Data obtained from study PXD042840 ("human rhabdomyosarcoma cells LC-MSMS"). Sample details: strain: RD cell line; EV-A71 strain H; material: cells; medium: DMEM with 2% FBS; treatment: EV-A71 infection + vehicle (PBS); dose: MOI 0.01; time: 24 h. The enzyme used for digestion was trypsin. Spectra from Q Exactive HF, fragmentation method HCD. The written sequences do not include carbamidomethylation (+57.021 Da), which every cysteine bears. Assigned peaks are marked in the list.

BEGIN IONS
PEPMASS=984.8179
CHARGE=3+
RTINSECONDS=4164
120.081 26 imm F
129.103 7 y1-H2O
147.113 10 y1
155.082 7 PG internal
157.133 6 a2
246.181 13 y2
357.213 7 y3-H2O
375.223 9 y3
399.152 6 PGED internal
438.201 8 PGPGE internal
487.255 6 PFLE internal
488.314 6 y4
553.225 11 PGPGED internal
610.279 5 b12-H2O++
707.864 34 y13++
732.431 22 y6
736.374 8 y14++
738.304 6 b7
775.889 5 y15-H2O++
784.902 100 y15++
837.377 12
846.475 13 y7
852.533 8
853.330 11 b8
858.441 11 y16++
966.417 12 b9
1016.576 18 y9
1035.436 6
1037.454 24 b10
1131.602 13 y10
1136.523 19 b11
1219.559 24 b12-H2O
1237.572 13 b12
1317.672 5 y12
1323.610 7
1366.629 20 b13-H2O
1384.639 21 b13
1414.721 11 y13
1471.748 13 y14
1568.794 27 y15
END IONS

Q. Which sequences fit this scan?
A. ALDEN[+0.9840]GHDLAVTFPGPGEDGLNPFLEVK [90%]